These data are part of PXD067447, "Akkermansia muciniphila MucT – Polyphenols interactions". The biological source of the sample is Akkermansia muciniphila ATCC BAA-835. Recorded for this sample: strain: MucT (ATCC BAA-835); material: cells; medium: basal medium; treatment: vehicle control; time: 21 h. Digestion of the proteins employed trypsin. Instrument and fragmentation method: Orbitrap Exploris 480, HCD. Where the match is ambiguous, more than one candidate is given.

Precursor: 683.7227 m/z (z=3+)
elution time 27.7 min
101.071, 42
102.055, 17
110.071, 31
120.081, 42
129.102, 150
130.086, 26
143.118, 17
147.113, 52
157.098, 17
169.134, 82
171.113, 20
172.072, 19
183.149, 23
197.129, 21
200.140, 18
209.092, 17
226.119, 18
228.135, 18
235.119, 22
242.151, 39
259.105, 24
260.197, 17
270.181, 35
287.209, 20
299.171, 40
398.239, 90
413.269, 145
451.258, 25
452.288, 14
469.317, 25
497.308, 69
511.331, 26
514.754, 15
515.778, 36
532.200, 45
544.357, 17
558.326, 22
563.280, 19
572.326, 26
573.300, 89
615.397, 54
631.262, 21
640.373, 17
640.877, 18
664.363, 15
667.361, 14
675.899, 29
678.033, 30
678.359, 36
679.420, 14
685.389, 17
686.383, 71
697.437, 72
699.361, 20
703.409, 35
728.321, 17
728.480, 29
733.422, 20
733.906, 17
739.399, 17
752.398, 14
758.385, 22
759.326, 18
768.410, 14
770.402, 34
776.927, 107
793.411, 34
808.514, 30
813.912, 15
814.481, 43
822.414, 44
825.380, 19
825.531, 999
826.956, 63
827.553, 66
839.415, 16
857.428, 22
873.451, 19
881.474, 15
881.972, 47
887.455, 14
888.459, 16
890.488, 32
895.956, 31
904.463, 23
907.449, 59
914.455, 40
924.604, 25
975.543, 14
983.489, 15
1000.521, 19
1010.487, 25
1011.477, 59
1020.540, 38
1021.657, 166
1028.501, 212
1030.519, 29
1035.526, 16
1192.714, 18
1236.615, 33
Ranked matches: {"VGIQVSDASGNPVPLAQLRK": 0.99}
PTMs: none; Formula: C89H153N27O28; Calculated monoisotopic mass: 2048.1378 Da; Precursor mass error: +4.1 ppm; Intensity explained: 67%; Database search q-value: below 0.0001; Protein match: Outer membrane autotransporter barrel domain protein (Amuc_0687, B2UPY9); Residues: 594-613; Species: Akkermansia muciniphila; Observed mass: 2048.146 Da; Stretches of unproven order: Q17-R19
Interpreted peaks: 147.113 y1+, 544.357 y4+, 615.397 y5+, 728.480 y6+, 825.531 y7+, 413.269 y7++, 924.604 y8+, 1021.657 y9+, 511.331 y9++, 1192.714 y11+, 640.373 y12++, 675.899 y13++, 733.422 y14++, 776.927 y15++, 890.488 y17++, 975.543 y19++, 157.098 b2+, 270.181 b3+, 398.239 b4+, 497.308 b5+, 699.361 b7+, 770.402 b8+, 857.428 b9+, 914.455 b10+, 1028.501 b11+, 130.086 y1-NH3+, 200.140 y3-NH3++, 808.514 y7-NH3+, 768.410 y15-NH3++, 881.474 y17-H2O++, 881.972 y17-NH3++, 752.398 b8-H2O+, 839.415 b9-H2O+, 1010.487 b11-H2O+, 1011.477 b11-NH3+, 129.102 a2+, 469.317 a5+, 143.118 int(GI-CO), 169.134 int(PV-CO), 171.113 int(GI), 172.072 int(GN), 197.129 int(PV), 228.135 int(QV), 242.151 int(IQ), 259.105 int(SGN), 299.171 int(GIQ), 679.420 int(PLAQLR), 101.071 imm. Q, 640.877 y12++ iso1
Further peaks fit a co-eluting peptide: SLRTDLKSELNEEQFIK (3+), giving 260.197 y2+, 573.300 b5+, 664.363 y5+, 686.383 b6+, 793.411 y6+, 814.481 b7+, 907.449 y7+, 1020.540 y8+, 1236.615 y10+